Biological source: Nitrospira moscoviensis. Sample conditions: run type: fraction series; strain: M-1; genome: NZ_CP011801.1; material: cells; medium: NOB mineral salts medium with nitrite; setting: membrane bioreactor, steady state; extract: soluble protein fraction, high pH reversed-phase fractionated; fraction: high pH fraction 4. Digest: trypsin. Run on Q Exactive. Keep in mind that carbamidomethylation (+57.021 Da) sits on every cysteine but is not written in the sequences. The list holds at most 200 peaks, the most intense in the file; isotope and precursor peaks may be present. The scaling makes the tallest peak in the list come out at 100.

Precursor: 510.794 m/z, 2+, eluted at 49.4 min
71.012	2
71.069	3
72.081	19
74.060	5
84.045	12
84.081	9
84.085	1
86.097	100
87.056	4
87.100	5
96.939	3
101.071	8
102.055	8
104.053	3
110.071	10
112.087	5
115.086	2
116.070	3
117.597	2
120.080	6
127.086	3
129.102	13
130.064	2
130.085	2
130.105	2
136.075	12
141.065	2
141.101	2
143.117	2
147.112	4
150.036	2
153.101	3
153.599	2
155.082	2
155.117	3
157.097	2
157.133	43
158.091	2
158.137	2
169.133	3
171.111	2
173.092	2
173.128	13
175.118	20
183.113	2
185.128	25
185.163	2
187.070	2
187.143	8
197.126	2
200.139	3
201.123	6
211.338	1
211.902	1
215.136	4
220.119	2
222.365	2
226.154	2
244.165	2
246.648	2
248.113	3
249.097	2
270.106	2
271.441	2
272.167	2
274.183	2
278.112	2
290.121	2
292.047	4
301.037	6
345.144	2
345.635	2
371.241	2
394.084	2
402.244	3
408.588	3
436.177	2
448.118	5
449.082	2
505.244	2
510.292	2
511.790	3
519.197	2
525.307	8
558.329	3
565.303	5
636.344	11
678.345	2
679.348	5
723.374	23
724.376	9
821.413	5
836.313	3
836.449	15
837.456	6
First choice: AILSAYNLR
How sure: 99%
Modifications: none
Molecular formula: C46H77N13O13
Theoretical neutral mass: 1019.5764 Da
Matched intensity: 52%
Backbone bonds with an ion: 6 of 8
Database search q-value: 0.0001
Protein: (Glutamate-ammonia-ligase) adenylyltransferase, subunit B (glnEb, A0A0K2G9U0)
Residues: 41-49
Organism: Nitrospira moscoviensis
Measured neutral mass: 1019.573 Da
Peak identities: 86.10 -> immonium L/I | 157.13 -> a2 | 185.13 -> b2 | 723.37 -> y6 | 175.12 -> y1 | 173.13 -> internal LS-CO | 136.08 -> immonium Y | 636.34 -> y5 | 724.38 -> y6 isotope | 201.12 -> internal LS | 87.10 -> immonium L/I isotope | 565.30 -> y4 | 112.09 -> immonium R-NH3 | 87.06 -> immonium N | 402.24 -> y3 | 436.18 -> internal SAYN | 158.14 -> a2 isotope | 158.09 -> y1-NH3 | 278.11 -> internal YN | 183.11 -> internal LS-H2O